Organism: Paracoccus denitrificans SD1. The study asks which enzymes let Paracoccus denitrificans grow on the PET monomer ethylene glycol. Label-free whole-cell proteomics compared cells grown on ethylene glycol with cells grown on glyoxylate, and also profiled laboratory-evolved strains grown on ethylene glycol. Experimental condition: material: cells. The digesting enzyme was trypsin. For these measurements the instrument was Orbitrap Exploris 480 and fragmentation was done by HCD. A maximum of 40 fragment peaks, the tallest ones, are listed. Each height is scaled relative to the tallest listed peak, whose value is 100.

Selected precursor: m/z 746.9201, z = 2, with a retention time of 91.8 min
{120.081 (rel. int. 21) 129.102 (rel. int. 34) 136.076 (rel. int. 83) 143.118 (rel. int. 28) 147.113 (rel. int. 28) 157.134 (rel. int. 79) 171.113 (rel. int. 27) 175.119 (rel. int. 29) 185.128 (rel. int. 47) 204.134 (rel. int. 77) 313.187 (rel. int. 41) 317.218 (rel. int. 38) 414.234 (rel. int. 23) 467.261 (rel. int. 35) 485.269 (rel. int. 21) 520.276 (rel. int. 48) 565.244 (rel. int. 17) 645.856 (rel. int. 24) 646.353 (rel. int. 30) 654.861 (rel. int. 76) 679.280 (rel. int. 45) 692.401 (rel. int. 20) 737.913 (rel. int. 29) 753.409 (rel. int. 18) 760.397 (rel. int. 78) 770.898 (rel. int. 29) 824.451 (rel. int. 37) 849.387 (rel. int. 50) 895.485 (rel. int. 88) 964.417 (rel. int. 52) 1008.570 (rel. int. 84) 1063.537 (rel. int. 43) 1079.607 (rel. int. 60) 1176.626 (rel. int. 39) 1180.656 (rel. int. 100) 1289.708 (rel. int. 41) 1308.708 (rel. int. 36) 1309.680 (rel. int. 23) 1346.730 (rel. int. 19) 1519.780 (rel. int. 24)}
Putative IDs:
1. AIQTAIAAATEILGK, carrying a sodium ion in place of a proton (+21.982 Da) at an undetermined site - fairly confident
Taxon: Paracoccus denitrificans
Measured neutral mass: 1491.826 Da
Annotation: 147.113 y1 +K; 204.134 y2 +G; 317.218 y3 +L; 753.409 y7; 824.451 y8 +A; 895.485 y9 +A; 1008.570 y10 +I; 1079.607 y11 +A; 1180.656 y12 +T; 1308.708 y13 +Q; 654.861 y13(2+); 185.128 b2 +AI; 313.187 b3 +Q; 414.234 b4 +T; 485.269 b5 +A; 1063.537 b11; 1176.626 b12 +I; 1289.708 b13 +L; 1346.730 b14 +G; 129.102 y1-H2O; 645.856 y13-H2O(2+); 646.353 y13-NH3(2+); 467.261 b5-H2O; 157.134 a2; 737.913 parent-H2O(2+); 143.118 LG-CO internal; 171.113 LG internal